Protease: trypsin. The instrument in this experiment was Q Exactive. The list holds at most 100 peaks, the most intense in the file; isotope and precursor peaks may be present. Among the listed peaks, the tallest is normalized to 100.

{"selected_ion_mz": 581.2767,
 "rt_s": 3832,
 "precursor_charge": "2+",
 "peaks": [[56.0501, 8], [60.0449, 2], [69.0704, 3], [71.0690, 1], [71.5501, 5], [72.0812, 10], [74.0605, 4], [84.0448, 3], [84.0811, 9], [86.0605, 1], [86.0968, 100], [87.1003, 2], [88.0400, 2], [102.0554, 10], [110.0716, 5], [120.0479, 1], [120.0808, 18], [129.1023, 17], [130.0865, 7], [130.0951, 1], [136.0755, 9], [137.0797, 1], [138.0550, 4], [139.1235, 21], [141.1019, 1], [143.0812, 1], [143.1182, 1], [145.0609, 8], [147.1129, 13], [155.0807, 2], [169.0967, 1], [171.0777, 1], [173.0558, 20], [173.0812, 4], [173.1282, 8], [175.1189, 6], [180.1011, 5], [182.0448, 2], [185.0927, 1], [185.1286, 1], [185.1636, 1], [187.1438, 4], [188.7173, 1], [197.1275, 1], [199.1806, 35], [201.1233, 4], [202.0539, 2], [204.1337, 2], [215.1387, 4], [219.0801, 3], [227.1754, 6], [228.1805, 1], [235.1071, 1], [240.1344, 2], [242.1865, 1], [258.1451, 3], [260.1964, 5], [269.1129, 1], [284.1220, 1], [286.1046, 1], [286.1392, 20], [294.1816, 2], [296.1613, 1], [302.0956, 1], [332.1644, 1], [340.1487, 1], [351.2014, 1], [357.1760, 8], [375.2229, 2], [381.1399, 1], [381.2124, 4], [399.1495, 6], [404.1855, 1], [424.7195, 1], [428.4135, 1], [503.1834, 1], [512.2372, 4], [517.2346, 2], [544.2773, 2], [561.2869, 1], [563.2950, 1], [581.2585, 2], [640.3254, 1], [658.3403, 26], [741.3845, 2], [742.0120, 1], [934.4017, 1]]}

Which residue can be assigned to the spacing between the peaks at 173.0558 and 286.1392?
Gap of 113.0834 observed, consistent with residue mass 113.0841 for leucine or isoleucine (L/I).

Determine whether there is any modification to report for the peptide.
Yes, the peptide is modified: carbamylation on the N-terminus and oxidation on M4.

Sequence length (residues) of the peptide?
Length: 10 residues.

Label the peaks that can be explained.
immonium E-18 84.0448 | immonium K-17 84.0811 | immonium L/I 86.0968 | immonium L/I M+1 87.1003 | immonium D 88.0400 | immonium E 102.0554 | y1-18 129.1023 | y1-17 130.0865 | a1 145.0609 | y1 147.1129 | int PG 155.0807 | b1 173.0558 | int LA 185.1286 | int AM(+15.99) 219.0801 | y2-18 242.1865 | a2 258.1451 | y2 260.1964 | int PGE 284.1220 | b2 286.1392 | int GED 302.0956 | int LAM(+15.99) 332.1644 | b3 357.1760 | y3 375.2229 | int PGED 399.1495 | int PGEDL 512.2372 | y5 561.2869 | y6-18 640.3254 | y6 658.3403

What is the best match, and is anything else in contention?
#1 (+43.01)-ELAM(+15.99)PGEDLK [0.90]

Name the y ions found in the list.
y1, y2, y3, y5 and y6.